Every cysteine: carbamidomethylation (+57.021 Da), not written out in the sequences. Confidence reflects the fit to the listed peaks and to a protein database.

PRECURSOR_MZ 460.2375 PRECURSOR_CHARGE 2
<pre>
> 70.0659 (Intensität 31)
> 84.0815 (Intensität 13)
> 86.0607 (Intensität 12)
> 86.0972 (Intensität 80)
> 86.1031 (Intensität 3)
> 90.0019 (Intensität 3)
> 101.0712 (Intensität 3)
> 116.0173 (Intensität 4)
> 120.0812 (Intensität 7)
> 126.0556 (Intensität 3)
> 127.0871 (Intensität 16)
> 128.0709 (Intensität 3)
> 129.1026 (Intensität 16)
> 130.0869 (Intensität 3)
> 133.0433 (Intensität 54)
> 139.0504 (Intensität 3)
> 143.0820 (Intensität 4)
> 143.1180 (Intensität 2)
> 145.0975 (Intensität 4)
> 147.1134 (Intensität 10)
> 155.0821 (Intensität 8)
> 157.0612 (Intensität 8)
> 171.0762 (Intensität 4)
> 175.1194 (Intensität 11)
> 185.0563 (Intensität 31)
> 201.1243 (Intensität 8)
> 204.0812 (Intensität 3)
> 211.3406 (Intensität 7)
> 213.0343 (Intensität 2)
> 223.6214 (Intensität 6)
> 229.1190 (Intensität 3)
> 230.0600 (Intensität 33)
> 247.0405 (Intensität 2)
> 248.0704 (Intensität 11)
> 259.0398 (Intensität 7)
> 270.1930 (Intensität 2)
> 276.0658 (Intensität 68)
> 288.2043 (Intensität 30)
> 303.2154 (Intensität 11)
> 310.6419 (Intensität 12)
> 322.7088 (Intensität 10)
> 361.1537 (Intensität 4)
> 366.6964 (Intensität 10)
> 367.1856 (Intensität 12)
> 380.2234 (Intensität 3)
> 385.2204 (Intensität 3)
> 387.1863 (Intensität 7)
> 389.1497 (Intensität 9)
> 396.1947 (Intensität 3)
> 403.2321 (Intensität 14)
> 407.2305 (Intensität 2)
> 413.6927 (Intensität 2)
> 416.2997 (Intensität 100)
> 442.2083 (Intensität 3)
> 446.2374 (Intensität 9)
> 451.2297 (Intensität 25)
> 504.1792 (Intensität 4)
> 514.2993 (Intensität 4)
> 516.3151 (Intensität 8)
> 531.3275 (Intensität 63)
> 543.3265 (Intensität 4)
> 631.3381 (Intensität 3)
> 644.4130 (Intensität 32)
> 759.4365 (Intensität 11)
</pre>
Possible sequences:
1. CDIDIRK | firm
Modified residues: only the fixed ones | Molecular formula: C37H66N12O13S | Monoisotopic mass: 918.4593 Da | Bonds covered: 6 of 6 | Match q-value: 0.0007 | Neutral mass: 918.460 Da
Labelled peaks: 84.0815 Imm-K-NH3; 86.0972 Imm-L/I; 129.1026 y1-H2O+; 130.0869 y1-NH3+; 133.0433 a1+; 147.1134 y1+; 201.1243 internal DI-CO; 229.1190 internal DI; 248.0704 a2+; 270.1930 internal IR; 276.0658 b2+; 303.2154 y2+; 322.7088 y5++; 361.1537 a3+; 380.2234 y6++; 385.2204 internal DIR; 387.1863 b6++; 389.1497 b3+; 416.2997 y3+; 451.2297 parent-H2O++; 504.1792 b4+; 514.2993 y4-NH3+; 531.3275 y4+; 644.4130 y5+; 759.4365 y6+

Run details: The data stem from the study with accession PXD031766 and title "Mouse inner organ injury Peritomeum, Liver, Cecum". The sample was sourced from Mus musculus. Conditions of this sample: strain: C57BL/6J; genotype: wild type; material: peritoneum; site: original labeled patch; treatment: surface matrix labeling with NHS-biotin and distant injury; time: 24 hours post injury; extract: streptavidin pulldown of biotin-labeled matrix. The protein sample was treated with trypsin for digestion. Instrument used: Q Exactive HF. Fragmentation used: HCD.